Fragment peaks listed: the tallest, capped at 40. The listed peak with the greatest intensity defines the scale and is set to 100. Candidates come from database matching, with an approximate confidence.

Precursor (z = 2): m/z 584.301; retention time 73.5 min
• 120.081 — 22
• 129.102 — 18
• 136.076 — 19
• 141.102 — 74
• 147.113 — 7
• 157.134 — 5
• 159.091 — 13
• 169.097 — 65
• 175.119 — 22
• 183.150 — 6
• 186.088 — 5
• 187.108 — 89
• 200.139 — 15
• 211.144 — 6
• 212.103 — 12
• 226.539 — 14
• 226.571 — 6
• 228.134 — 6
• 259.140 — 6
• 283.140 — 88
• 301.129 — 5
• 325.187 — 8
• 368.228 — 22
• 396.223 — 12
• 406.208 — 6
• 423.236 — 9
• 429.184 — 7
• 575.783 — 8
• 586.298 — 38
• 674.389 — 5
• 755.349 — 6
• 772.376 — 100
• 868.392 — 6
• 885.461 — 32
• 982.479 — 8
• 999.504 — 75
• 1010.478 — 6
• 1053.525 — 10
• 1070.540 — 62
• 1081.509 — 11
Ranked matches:
- PANIWYFTR (confidence 0.99)
Modifications: none
Chemical formula: C57H78N14O13
Theoretical neutral mass: 1166.5873 Da
Matched intensity: 76%
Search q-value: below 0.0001
Annotated peaks:
175.119 y(1)
423.236 y(3)
586.298 y(4)
772.376 y(5)
885.461 y(6)
999.504 y(7)
1070.540 y(8)
169.097 b(2)
283.140 b(3)
396.223 b(4)
259.140 y(2)-NH3
406.208 y(3)-NH3
755.349 y(5)-NH3
982.479 y(7)-NH3
141.102 a(2)
368.228 a(4)
575.783 p-NH3++
186.088 internal AN
200.139 internal NI-CO
228.134 internal NI
120.081 immonium F
136.076 immonium Y
159.091 immonium W

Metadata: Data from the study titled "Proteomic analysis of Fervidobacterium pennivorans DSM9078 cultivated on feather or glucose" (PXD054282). Organism(s): Fervidobacterium pennivorans DSM 9078. Experimental condition: strain: DSM 9078; genome: CP003260. For digestion, trypsin was used. The instrument was Orbitrap Exploris 480.